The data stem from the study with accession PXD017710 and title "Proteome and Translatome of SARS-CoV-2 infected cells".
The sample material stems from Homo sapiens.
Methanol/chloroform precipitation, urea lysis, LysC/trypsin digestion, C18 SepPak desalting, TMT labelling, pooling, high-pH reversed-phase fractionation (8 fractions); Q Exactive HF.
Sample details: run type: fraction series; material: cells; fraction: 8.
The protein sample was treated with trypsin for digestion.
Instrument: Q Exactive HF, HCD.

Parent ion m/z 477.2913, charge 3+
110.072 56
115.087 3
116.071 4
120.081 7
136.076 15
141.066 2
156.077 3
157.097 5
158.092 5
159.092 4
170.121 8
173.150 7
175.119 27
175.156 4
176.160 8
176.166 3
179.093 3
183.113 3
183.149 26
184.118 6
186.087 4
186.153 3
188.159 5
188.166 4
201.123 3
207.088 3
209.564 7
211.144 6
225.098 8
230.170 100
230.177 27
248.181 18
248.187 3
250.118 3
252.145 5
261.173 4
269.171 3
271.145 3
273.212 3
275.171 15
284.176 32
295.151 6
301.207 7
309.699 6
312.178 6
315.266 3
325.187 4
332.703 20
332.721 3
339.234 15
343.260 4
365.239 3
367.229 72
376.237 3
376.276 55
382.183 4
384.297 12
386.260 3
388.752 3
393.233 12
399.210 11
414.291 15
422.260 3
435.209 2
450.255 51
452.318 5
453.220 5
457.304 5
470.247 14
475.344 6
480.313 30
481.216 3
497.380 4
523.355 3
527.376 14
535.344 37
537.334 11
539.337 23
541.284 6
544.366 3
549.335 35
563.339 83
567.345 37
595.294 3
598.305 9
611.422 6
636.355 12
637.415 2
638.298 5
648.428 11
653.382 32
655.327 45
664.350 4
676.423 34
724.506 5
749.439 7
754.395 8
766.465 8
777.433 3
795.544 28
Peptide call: [TMT6plex]-HLSPLNYK[TMT6plex] (prob. 99%)
Formula: C61[13C]8H110N14[15N]2O16 | Precursor error: +1.8 ppm | Cleavages seen: 7 of 7 | Protein: Mechanosensitive cation channel TMEM63A (TMEM63A, O94886) | Species: Homo sapiens | Observed mass: 1428.852 Da
Interpreted peaks: 376.276 y1, 539.337 y2, 653.382 y3, 766.465 y4, 367.229 b1, 184.118 b1^2, 480.313 b2, 567.345 b3, 284.176 b3^2, 332.703 b4^2, 636.355 y3-NH3, 749.439 y4-NH3, 549.335 b3-H2O, 275.171 b3-H2O^2, 339.234 a1, 452.318 a2, 325.187 internal-PLN, 110.072 H immonium, 136.076 Y immonium, 230.170 cleaved tag
Likely also present: [TMT6plex]-YGLLVGGAASHR, charge 3, m/z 477.28; its peaks: 175.119 y1, 312.178 y2, 399.210 y3, 450.255 b2, 470.247 y4, 541.284 y5, 563.339 b3, 598.305 y6, 655.327 y7, 676.423 b4, 754.395 y8